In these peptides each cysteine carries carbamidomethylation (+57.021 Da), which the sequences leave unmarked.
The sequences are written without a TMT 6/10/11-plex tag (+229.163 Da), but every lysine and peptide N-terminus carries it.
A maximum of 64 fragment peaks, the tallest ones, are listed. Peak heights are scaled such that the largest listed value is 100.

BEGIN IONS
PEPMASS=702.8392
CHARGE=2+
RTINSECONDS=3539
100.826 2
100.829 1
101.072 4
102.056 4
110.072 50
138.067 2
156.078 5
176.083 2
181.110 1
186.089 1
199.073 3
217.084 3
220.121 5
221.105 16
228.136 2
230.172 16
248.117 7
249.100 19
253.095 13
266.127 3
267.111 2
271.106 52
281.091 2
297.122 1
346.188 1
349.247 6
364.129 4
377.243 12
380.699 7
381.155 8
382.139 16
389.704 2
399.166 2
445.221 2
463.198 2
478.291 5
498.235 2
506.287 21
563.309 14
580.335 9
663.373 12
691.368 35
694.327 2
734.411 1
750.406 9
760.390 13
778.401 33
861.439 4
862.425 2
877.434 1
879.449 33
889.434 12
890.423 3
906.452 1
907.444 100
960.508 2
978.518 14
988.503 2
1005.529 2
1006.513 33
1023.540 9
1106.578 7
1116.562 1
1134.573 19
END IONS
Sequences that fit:
* FEGQSEVQHD | 99%
Chemical formula: C57[13C]4H90N15[15N]O22 | Monoisotopic mass: 1403.6520 Da | Bond coverage: 8 of 9 | Protein match: Oligopeptide/dipeptide ABC transporter, ATPase subunit (Dhaf_3018, B8FZY0) | Observed mass: 1403.664 Da | Order not fixed by the main ion series: H9-D10
Assigned peaks: 101.07 -> imm Q | 102.06 -> imm E | 110.07 -> imm H | 186.09 -> int GQ | 199.07 -> int SE-H2O | 217.08 -> int SE | 228.14 -> int VQ | 230.17 -> intact tag | 253.10 -> y2-H2O | 266.13 -> int QH | 271.11 -> y2 | 349.25 -> a1 | 377.24 -> b1 | 381.16 -> y3-H2O | 382.14 -> y3-NH3 | 399.17 -> y3 | 478.29 -> a2 | 498.24 -> y4 | 506.29 -> b2 | 563.31 -> b3 | 663.37 -> a4 | 691.37 -> b4 | 694.33 -> prec-NH3 2+ | 750.41 -> a5 | 760.39 -> b5-H2O | 778.40 -> b5 | 879.45 -> a6 | 889.43 -> b6-H2O | 890.42 -> b6-NH3 | 907.44 -> b6 | 978.52 -> a7 | 988.50 -> b7-H2O | 1006.51 -> b7 | 1106.58 -> a8 | 1116.56 -> b8-H2O | 1134.57 -> b8

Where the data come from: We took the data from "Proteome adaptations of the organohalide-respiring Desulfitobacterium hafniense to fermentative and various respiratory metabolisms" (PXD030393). The sample material stems from Desulfitobacterium hafniense DCB-2. Experimental condition: strain: DCB-2; material: cells; extract: OFF-Gel peptide fraction; fraction: 01. Digestion protease: trypsin. Precursors were fragmented using HCD; instrument: Orbitrap Fusion Lumos.